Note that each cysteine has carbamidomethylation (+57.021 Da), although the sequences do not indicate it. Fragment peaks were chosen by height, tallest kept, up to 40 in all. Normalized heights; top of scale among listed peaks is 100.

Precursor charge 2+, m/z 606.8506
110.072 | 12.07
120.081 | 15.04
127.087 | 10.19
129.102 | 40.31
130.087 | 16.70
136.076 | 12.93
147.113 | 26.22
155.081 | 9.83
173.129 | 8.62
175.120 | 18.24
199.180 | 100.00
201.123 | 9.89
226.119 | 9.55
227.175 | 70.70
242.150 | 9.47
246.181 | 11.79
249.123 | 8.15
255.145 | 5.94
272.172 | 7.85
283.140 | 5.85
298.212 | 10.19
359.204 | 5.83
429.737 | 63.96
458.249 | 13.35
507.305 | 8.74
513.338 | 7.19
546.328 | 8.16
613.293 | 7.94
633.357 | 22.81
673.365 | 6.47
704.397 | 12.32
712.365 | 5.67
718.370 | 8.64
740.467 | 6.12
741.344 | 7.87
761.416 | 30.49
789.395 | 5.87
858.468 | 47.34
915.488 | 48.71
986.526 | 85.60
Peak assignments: {"y1 +K": 147.113, "y2 +V": 246.181, "y5 +SNV": 546.328, "y6 +S": 633.357, "y7 +A": 704.397, "y8 +G": 761.416, "y9 +P": 858.468, "y9(2+)": 429.737, "y10 +G": 915.488, "y10(2+)": 458.249, "y11 +A": 986.526, "b2 +IL": 227.175, "b3 +A": 298.212, "y1-H2O": 129.102, "y1-NH3": 130.087, "a2": 199.180, "int. GP-CO": 127.087, "int. GP": 155.081, "int. AGP": 226.119, "int. LAG": 242.150, "int. AGPG": 283.140}
Best match: ILAGPGASSNVVK
How sure: very high
Other candidates: none close
PTMs: none
Chemical formula: C53H93N15O17
Calculated monoisotopic mass: 1211.6874 Da
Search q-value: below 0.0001
Measured neutral mass: 1211.687 Da
Order taken from the database: S9-V11

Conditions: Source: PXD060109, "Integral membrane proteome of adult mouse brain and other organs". Sample from Mus musculus. Sample conditions: genotype: wild type; material: spleen; extract: integral membrane fraction (carbonate-extracted); time: adult. The proteins were cleaved with trypsin.